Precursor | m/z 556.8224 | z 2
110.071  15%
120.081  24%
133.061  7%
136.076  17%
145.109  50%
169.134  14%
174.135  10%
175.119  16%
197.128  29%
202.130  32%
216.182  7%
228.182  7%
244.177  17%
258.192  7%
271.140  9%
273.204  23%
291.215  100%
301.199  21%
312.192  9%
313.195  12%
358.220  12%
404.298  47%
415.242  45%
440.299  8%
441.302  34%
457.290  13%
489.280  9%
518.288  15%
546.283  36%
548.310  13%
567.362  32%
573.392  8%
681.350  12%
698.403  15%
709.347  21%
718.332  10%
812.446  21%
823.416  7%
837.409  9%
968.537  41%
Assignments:
y1 291.215
y2 404.298
y3 567.362
y4 698.403
y5 812.446
b1 202.130
b2 301.199
b3 415.242
b4 546.283
b5 709.347
a1 174.135
a2 273.204
a4 518.288
a5 681.350
p-NH3²⁺ 548.310
immonium Y 136.076
cleaved tag 145.109
Suggested sequence: (itraq4)-GVNMYIK(itraq4)
Assignment confidence: near certain
Modified residues: an iTRAQ 4-plex tag on the N-terminus and an iTRAQ 4-plex tag on K7 | Elemental formula: C45[13C]6H85N11[15N]2O12S | Precursor error: -0.1 ppm | Explained intensity: 61% | Bond coverage: 6 of 6 | Source protein: Beta-defensin 30 (Defb30, Q30KN4) | Specificity: one end was not made by the enzyme

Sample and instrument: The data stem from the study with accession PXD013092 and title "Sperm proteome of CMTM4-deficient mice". The origin of the sample is Mus musculus. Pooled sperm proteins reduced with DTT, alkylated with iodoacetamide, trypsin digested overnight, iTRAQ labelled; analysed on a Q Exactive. Conditions of this sample: material: sperm; itraq mix: Cmtm4 knockout and wild type. The proteins underwent trypsin digestion. The instrument used was Q Exactive.